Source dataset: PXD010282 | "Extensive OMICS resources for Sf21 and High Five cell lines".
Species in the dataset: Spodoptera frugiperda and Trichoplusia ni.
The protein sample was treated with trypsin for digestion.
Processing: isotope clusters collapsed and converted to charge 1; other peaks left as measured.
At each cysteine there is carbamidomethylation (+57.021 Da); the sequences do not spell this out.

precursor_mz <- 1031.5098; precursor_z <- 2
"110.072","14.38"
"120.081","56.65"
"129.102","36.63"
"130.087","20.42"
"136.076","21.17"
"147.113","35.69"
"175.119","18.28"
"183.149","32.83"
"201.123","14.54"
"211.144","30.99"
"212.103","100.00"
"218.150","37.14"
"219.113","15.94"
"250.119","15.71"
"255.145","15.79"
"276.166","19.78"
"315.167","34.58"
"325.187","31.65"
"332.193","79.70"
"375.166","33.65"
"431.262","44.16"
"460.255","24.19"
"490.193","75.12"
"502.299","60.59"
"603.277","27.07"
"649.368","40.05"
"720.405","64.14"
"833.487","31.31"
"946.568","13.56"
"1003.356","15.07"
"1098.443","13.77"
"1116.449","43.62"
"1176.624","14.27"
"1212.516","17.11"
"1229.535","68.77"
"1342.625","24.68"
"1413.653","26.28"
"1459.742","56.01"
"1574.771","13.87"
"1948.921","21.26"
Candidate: IPNYDGPEDDIIAFAVNAK 99%
Modified residues: none | Monoisotopic mass: 2061.0055 Da | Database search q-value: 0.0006 | Observed mass: 2061.005 Da | Order not fixed by the main ion series: G6-E8
Peaks accounted for:
"110.072","14.38" ?
"120.081","56.65" immonium F
"129.102","36.63" y1-H2O
"130.087","20.42" y1-NH3
"136.076","21.17" immonium Y
"147.113","35.69" y1
"175.119","18.28" ?
"183.149","32.83" a2
"201.123","14.54" y2-NH3
"211.144","30.99" b2
"212.103","100.00" internal PN
"218.150","37.14" y2
"219.113","15.94" internal AF
"250.119","15.71" ?
"255.145","15.79" ?
"276.166","19.78" ?
"315.167","34.58" y3-NH3
"325.187","31.65" b3
"332.193","79.70" y3
"375.166","33.65" internal PNY
"431.262","44.16" y4
"460.255","24.19" ?
"490.193","75.12" internal PNYD
"502.299","60.59" y5
"603.277","27.07" b5
"649.368","40.05" y6
"720.405","64.14" y7
"833.487","31.31" y8
"946.568","13.56" y9
"1003.356","15.07" ?
"1098.443","13.77" b10-H2O
"1116.449","43.62" b10
"1176.624","14.27" y11
"1212.516","17.11" b11-NH3
"1229.535","68.77" b11
"1342.625","24.68" b12
"1413.653","26.28" b13
"1459.742","56.01" y14
"1574.771","13.87" y15
"1948.921","21.26" y18